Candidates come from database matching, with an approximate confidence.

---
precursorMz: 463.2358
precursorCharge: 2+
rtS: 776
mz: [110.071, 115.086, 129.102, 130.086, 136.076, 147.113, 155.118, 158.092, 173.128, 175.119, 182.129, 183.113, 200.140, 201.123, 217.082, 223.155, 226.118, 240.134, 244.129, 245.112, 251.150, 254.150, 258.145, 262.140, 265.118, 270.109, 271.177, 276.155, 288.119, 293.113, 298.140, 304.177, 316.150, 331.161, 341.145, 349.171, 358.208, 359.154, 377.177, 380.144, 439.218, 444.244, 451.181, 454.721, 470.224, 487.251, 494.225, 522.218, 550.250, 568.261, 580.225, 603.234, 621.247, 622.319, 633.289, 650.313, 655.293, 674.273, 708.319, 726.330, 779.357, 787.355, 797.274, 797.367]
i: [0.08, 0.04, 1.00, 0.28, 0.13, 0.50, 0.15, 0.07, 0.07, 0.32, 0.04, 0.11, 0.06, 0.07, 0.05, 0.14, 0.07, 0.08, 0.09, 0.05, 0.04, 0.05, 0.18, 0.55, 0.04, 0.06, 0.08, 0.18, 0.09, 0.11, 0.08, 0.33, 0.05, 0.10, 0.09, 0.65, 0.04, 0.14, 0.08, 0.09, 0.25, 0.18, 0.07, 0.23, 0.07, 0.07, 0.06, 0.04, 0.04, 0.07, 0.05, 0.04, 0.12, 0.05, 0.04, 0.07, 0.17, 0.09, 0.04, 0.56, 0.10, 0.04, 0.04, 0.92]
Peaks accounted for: 147.113 is y1 +K, 276.155 is y2 +E, 439.218 is y3 +Y, 568.261 is y4 +E, 655.293 is y5 +S, 726.330 is y6 +A, 797.367 is y7 +A, 200.140 is b2 +KA, 271.177 is b3 +A, 358.208 is b4 +S, 487.251 is b5 +E, 244.129 is b5^2, 650.313 is b6 +Y, 779.357 is b7 +E, 129.102 is y1-18, 130.086 is y1-17, 258.145 is y2-18, 550.250 is y4-18, 708.319 is y6-18, 182.129 is b2-18, 183.113 is b2-17, 254.150 is b3-17, 470.224 is b5-17, 633.289 is b6-17, 622.319 is a6, 454.721 is precursor-17^2, 217.082 is SE internal, 265.118 is EY-28 internal, 270.109 is ASE-18 internal, 288.119 is ASE internal, 293.113 is EY internal, 359.154 is AASE internal, 380.144 is SEY internal, 451.181 is ASEY internal, 136.076 is imm Y
Best match: KAASEYEK (0.99)
Formula: C40H64N10O15
Share of listed intensity explained: 62%
Backbone bonds with an ion: 7 of 7
Protein match: Sarcolemmal membrane-associated protein (SLMAP, Q14BN4)
Protein positions: 621-628
Residues whose order the peaks leave open: none

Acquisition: Organism(s): Homo sapiens. The sample: clinical group: histologically normal; time: adult; material: colon; extract: SDS-PAGE gel protein fractionation; method: gel fractionation, LTQ Orbitrap Elite; fraction: 17. Protein cleavage by trypsin. The fragmentation method was HCD.